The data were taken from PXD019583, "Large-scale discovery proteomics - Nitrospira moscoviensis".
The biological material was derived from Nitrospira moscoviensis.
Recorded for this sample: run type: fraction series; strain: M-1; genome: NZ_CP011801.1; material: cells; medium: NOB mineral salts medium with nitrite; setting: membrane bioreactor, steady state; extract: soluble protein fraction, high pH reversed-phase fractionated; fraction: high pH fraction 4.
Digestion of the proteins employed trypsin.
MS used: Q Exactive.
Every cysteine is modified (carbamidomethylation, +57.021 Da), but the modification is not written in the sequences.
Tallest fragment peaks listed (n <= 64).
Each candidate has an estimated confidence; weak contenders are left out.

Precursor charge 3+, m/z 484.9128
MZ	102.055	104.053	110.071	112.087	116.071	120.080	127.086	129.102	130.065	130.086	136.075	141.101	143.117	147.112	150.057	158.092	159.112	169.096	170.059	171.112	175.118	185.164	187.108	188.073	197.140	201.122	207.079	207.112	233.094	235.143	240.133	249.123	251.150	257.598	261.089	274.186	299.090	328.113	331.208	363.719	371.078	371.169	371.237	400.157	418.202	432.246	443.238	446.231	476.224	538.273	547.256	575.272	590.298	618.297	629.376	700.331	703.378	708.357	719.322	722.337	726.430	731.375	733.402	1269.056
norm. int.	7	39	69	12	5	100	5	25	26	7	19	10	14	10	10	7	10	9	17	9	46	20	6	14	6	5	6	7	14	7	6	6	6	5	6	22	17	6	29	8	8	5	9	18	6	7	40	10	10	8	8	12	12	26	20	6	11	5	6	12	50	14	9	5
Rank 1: FRGDAALFEDGVR (near certain, 99%)
Modifications: none
Calculated mass: 1451.7157 Da
Mass error: +0.6 ppm
Matched intensity: 35%
Source protein: Cobyric acid synthase (cobQ, A0A0K2GCD3)
Protein positions: 199-211
Precursor neutral mass: 1451.717 Da
Peaks accounted for: immonium F = 120.080; y1 = 175.118; y3 = 331.208; b6 = 618.297; y2 = 274.186; b7 = 731.375; y6 = 722.337; immonium R-17 = 112.087; y5 = 575.272; a6 = 590.298; a7 = 703.378; b4 = 476.224; y4 = 446.231; b5 = 547.256; y1-17 = 158.092; immonium E = 102.055